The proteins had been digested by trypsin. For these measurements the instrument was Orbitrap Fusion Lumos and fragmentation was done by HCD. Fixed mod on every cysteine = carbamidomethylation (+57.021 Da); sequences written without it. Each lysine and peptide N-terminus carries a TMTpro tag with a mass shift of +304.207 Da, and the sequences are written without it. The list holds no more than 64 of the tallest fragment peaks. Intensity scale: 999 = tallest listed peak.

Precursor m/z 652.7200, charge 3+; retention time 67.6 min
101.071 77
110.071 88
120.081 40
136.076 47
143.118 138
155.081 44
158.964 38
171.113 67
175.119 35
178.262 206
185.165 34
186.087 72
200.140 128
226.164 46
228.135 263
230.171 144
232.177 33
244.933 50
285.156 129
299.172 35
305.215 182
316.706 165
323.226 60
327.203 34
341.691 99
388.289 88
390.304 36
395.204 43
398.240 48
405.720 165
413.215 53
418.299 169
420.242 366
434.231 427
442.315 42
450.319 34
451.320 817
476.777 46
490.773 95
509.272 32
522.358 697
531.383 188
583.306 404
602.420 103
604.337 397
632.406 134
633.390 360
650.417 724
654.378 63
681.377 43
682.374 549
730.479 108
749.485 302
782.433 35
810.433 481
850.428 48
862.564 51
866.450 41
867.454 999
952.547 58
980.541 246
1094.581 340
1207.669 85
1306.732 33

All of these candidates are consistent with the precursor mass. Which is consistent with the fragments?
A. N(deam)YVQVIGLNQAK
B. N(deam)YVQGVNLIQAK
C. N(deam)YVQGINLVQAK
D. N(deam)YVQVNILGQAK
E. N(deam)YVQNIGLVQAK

Answer: C, N(deam)YVQGINLVQAK. Compare the matched b and y ions: 9 for A, 10 for B, 15 for C, 9 for D and 13 for E.

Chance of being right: 99%
Ion assignments: 101.07 = immonium Q, 136.08 = immonium Y, 143.12 = internal GI-CO, 171.11 = internal GI, 186.09 = internal QG, 200.14 = internal VQ-CO, 226.16 = y1++, 228.14 = internal VQ, 285.16 = internal VQG, 299.17 = internal QGI, 305.22 = whole tag, 327.20 = internal NLV, 398.24 = internal VQGI, 413.22 = internal QGIN, 420.24 = b1, 451.32 = y1, 522.36 = y2, 583.31 = b2, 632.41 = y3-H2O, 633.39 = y3-NH3, 650.42 = y3, 654.38 = a3, 682.37 = b3, 749.49 = y4, 782.43 = a4, 810.43 = b4, 850.43 = b5-NH3, 862.56 = y5, 867.45 = b5, 952.55 = a6, 980.54 = b6, 1094.58 = b7, 1207.67 = b8, 1306.73 = b9